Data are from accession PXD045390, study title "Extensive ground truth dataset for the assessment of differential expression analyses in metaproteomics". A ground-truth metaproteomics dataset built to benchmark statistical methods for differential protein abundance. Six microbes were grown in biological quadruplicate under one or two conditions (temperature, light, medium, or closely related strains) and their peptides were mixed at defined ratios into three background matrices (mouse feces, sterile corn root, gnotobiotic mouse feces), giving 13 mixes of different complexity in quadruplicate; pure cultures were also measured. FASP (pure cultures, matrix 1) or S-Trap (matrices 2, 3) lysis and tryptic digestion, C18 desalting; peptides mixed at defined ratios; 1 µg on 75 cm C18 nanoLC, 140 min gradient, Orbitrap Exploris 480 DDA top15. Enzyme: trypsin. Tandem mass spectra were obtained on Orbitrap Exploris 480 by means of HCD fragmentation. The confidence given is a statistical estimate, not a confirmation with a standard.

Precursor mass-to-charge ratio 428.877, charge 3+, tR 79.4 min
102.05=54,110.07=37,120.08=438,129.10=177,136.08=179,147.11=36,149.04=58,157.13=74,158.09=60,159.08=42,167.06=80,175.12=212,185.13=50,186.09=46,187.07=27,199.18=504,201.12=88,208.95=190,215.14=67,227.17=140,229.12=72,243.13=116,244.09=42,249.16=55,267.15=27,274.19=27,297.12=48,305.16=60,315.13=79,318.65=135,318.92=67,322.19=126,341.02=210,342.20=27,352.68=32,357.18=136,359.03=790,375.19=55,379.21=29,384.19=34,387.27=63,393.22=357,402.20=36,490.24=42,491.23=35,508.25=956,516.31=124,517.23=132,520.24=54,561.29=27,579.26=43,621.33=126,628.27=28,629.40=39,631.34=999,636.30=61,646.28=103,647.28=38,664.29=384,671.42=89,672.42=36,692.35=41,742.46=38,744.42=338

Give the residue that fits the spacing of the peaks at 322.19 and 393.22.
That is a gap of 71.03, so it matches alanine (A) (residue mass 71.04).

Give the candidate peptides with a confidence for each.
GSKEDFLDAFR
Estimated probability: 0.99

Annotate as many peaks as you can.
| m/z | ion |
|---|---|
| 175.12 | y(1) +R |
| 322.19 | y(2) +F |
| 393.22 | y(3) +A |
| 508.25 | y(4) +D |
| 621.33 | y(5) +L |
| 517.23 | b(5) |
| 664.29 | b(6) +F |
| 158.09 | y(1)-NH3 |
| 305.16 | y(2)-NH3 |
| 490.24 | y(4)-H2O |
| 491.23 | y(4)-NH3 |
| 384.19 | b(4)-H2O |
| 646.28 | b(6)-H2O |
| 636.30 | a(6) |
| 520.24 | internal KEDF |
| 102.05 | imm. E |
| 120.08 | imm. F |

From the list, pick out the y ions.
y1, y2, y3, y4 and y5.

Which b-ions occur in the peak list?
b5 and b6.